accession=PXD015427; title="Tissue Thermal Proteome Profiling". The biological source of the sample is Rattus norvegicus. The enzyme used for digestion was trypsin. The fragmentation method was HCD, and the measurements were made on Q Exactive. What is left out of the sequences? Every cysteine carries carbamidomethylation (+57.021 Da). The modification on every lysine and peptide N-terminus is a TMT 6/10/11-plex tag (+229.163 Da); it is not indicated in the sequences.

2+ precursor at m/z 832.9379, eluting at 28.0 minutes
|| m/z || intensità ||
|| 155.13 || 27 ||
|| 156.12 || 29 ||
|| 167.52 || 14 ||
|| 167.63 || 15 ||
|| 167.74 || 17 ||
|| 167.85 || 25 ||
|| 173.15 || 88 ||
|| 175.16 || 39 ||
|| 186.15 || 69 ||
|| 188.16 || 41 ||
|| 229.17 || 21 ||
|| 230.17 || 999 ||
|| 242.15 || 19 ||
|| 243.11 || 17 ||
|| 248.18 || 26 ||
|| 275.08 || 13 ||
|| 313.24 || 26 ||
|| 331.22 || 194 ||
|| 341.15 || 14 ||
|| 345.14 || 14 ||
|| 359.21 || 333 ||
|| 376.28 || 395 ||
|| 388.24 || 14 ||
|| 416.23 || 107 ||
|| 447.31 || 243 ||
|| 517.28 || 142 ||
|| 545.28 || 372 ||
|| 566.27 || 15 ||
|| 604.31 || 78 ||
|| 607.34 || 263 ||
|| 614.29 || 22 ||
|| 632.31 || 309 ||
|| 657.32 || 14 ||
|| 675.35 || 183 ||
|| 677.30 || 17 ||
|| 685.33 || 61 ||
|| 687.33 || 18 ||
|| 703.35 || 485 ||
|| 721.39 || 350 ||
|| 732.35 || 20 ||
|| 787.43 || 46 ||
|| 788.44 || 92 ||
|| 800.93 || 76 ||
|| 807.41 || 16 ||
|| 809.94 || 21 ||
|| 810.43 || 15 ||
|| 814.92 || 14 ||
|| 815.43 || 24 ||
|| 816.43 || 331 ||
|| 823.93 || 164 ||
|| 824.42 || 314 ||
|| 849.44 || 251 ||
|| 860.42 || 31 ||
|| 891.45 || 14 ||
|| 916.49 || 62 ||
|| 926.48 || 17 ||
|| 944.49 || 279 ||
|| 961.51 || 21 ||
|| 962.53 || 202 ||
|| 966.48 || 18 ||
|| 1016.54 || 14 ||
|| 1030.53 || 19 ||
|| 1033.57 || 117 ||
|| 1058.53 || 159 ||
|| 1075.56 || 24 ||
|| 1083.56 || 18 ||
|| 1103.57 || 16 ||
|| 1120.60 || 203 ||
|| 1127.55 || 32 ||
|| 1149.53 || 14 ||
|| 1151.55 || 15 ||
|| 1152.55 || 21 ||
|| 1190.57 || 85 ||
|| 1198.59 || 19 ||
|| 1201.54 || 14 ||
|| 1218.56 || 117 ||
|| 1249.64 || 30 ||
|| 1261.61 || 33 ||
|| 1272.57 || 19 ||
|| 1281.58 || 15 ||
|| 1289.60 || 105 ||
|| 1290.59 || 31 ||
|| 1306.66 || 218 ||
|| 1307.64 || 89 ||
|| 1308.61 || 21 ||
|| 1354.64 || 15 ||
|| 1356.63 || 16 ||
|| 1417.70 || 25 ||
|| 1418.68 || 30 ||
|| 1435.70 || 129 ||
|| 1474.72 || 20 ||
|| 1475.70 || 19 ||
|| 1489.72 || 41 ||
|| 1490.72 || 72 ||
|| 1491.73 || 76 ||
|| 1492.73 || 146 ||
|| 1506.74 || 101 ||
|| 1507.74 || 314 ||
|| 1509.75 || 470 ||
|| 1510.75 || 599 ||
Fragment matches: 376.28 y1, 447.31 y2, 607.34 y3, 721.39 y4, 849.44 y5, 962.53 y6, 1033.57 y7, 517.28 y7 2+, 1120.60 y8, 1249.64 y9, 1306.66 y10, 359.21 b1, 416.23 b2, 545.28 b3, 632.31 b4, 703.35 b5, 816.43 b6, 944.49 b7, 1058.53 b8, 1218.56 b9, 1289.60 b10, 1016.54 y7-NH3, 1103.57 y8-NH3, 614.29 b4-H2O, 685.33 b5-H2O, 926.48 b7-H2O, 1201.54 b9-NH3, 1272.57 b10-NH3, 331.22 a1, 388.24 a2, 604.31 a4, 675.35 a5, 788.44 a6, 916.49 a7, 1030.53 a8, 1190.57 a9, 1261.61 a10, 823.93 p-H2O 2+, 824.42 p-NH3 2+, 242.15 internal LQ, 243.11 internal QN, 275.08 internal NC, 345.14 internal GESA, 230.17 intact tag
Assignment: EGESALQNCAK
Match confidence: confident
Could also be: none found
Molecular formula: C63[13C]8H119N17[15N]2O24S | Error: +0.4 ppm | Share of listed intensity explained: 70% | Cleavages seen: 10 of 10 | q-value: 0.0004 | Protein match: NADH dehydrogenase [ubiquinone] 1 beta subcomplex subunit 10 (Ndufb10, A6HCX0) | Location: 117-127 | Measured neutral mass: 1663.861 Da